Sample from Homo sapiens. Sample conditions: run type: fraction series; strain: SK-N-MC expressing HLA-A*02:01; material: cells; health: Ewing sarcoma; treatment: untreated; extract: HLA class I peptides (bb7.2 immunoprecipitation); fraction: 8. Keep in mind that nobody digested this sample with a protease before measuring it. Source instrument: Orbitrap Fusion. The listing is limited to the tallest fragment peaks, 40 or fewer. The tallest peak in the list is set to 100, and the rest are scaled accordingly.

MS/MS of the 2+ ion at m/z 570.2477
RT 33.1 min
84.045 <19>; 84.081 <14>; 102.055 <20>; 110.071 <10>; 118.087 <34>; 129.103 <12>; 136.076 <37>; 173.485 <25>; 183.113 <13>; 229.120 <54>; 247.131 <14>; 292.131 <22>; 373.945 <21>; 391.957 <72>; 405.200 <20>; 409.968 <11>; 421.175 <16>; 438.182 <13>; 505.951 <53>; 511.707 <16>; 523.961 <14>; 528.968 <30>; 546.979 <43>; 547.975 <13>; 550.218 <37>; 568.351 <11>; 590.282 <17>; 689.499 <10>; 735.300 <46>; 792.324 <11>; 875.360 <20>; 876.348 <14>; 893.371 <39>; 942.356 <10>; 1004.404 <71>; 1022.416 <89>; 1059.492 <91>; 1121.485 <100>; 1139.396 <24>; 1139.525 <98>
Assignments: y(1) +V = 118.087 | y(2) +E = 247.131 | y(4) +GT = 405.200 | y(6) +GQ = 590.282 | b(2) +YQ = 292.131 | b(3) +E = 421.175 | b(4) +E = 550.218 | b(6) +GQ = 735.300 | b(7) +G = 792.324 | b(8) +T = 893.371 | b(9) +E = 1022.416 | y(2)-H2O = 229.120 | b(8)-H2O = 875.360 | b(8)-NH3 = 876.348 | b(9)-H2O = 1004.404 | E-H2O immonium = 84.045 | E immonium = 102.055 | Y immonium = 136.076
Candidates:
1) YQEEGQGTEV | secure
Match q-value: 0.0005
Protein match: Eukaryotic translation initiation factor 3 subunit H (EIF3H, O15372)
Location: 53-62
Species: Homo sapiens
Precursor neutral mass: 1138.481 Da
Order taken from the database: Y1-Q2, G5-Q6